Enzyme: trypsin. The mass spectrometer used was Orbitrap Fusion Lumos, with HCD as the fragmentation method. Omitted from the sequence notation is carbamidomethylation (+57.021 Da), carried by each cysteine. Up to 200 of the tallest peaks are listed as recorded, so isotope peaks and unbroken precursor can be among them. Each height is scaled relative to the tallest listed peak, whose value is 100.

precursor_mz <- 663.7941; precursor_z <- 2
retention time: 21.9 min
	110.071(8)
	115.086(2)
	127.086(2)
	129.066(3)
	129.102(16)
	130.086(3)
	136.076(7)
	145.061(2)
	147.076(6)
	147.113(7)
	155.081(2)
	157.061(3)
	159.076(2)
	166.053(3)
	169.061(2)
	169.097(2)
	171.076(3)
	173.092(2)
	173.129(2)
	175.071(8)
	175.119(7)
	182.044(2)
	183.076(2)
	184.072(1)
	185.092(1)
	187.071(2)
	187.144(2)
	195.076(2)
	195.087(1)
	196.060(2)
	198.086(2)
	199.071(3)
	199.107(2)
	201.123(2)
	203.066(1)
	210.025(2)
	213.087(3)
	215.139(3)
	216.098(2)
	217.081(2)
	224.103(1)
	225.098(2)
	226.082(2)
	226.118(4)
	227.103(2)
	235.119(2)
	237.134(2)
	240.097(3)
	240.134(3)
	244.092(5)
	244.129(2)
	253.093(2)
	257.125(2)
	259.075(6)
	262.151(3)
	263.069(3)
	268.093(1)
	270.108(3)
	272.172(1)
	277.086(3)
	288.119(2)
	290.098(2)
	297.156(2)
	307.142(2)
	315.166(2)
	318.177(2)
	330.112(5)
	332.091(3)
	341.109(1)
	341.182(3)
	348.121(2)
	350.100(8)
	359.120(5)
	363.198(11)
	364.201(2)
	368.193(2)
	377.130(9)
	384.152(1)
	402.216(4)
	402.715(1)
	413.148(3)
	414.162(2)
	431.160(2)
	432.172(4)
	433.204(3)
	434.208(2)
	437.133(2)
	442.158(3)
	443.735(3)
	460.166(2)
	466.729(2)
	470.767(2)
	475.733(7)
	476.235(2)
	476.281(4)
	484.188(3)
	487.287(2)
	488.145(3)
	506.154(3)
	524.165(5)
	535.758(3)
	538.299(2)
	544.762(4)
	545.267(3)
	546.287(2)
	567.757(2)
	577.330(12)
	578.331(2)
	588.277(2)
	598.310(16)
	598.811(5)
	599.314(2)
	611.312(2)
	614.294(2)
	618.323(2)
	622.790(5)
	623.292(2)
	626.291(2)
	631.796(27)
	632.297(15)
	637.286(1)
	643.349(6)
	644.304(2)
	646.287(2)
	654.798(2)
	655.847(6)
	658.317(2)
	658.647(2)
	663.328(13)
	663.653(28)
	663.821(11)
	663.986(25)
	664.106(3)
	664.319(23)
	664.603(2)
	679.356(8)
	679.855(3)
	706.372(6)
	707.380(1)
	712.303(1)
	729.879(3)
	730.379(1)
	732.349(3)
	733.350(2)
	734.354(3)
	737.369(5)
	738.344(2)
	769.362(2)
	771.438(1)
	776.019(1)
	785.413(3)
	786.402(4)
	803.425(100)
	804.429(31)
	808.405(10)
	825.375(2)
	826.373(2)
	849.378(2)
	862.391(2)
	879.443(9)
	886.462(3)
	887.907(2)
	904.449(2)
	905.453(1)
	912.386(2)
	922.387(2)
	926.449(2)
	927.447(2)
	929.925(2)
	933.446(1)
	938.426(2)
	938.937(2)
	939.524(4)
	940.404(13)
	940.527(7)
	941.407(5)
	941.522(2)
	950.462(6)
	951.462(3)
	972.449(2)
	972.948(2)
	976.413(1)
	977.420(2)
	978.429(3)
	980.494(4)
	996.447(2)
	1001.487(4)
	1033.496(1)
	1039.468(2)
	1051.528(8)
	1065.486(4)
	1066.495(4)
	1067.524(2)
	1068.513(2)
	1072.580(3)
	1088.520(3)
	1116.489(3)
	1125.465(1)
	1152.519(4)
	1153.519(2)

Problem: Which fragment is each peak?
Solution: 147.076: a2 | 157.061: b2-H2O | 175.071: b2 | 175.119: y1 | 187.144: int(TI-CO) | 199.107: int(PE-CO) | 203.066: int(SD) | 215.139: int(TI) | 227.103: int(PE) | 244.092: b3-H2O | 262.151: y2 | 263.069: int(DM(ox)) | 290.098: int(SSD) | 332.091: int(SDM(ox)-H2O) | 350.100: int(SDM(ox)) | 359.120: b4-H2O | 363.198: y3 | 364.201: y3 isotope | 377.130: b4 | 402.216: y7 2+ | 402.715: y7 2+ isotope | 437.133: int(SSDM(ox)) | 443.735: y8-CH4SO 2+ | 460.166: b5-CH4SO | 466.729: y8-H2O 2+ | 475.733: y8 2+ | 476.235: y8 2+ isotope | 476.281: y4 | 506.154: b5-H2O | 524.165: b5 | 567.757: y10-H2O 2+ | 577.330: y5 | 578.331: y5 isotope | 631.796: p-CH4SO 2+ | 632.297: p-CH4SO 2+ isotope | 706.372: y6 | 707.380: y6 isotope | 785.413: y7-H2O | 786.402: y7-NH3 | 803.425: y7 | 804.429: y7 isotope | 886.462: y8-CH4SO | 950.462: y8 | 951.462: y8 isotope | 1001.487: y9-CH4SO | 1065.486: y9 | 1066.495: y9 isotope | 1088.520: y10-CH4SO | 1152.519: y10 | 1153.519: y10 isotope

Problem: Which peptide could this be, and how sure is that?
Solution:
1) SSSDM(ox)PETITSR (confidence 0.99)
Apparently also in the isolation window: ESAVDSSSSGLCK (2+), giving 147.113: y1 | 217.081: b2 | 288.119: b3 | 307.142: y2 | 738.344: y7 | 825.375: y8 | 940.404: y9 | 1039.468: y10